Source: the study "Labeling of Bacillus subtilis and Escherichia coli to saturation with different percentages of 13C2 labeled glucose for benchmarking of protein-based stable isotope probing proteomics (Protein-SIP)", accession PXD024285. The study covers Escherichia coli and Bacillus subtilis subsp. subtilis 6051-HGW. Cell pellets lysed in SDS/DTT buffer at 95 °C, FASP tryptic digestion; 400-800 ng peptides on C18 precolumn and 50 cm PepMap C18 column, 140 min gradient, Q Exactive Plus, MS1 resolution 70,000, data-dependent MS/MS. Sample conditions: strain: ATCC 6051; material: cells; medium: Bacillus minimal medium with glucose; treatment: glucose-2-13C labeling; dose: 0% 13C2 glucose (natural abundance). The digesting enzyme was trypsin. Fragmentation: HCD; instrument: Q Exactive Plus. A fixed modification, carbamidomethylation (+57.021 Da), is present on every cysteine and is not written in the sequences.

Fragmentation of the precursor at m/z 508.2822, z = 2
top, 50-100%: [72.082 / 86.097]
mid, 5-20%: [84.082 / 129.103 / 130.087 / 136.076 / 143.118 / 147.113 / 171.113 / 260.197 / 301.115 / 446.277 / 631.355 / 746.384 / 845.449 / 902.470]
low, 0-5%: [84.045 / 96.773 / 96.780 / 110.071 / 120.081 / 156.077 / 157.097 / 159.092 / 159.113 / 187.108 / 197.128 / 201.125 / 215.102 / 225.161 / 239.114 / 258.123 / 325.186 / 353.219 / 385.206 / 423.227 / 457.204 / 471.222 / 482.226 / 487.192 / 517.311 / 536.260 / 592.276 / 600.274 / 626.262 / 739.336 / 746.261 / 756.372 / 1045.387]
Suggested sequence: LGVDNAWLK, probability 0.99
Modifications: none
Formula: C47H74N12O13
Theoretical neutral mass: 1014.5498 Da
Precursor mass error: +0.0 ppm
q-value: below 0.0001
From protein: Glycine betaine/carnitine/choline-binding protein OpuCC (opuCC, O32243)
Location: 166-174
Observed mass: 1014.550 Da
Order not shown by the fragments: none
Matched peaks: 147.113 y1 | 260.197 y2 | 446.277 y3 | 517.311 y4 | 631.355 y5 | 746.384 y6 | 845.449 y7 | 423.227 y7(2+) | 902.470 y8 | 171.113 b2 | 385.206 b4 | 756.372 b7 | 129.103 y1-H2O | 130.087 y1-NH3 | 482.226 b5-NH3 | 739.336 b7-NH3 | 143.118 a2 | 157.097 int GV | 187.108 int VD-CO | 215.102 int VD | 258.123 int AW | 301.115 int DNA | 487.192 int DNAW | 72.082 V immonium | 84.082 K-NH3 immonium | 86.097 L/I immonium | 159.092 W immonium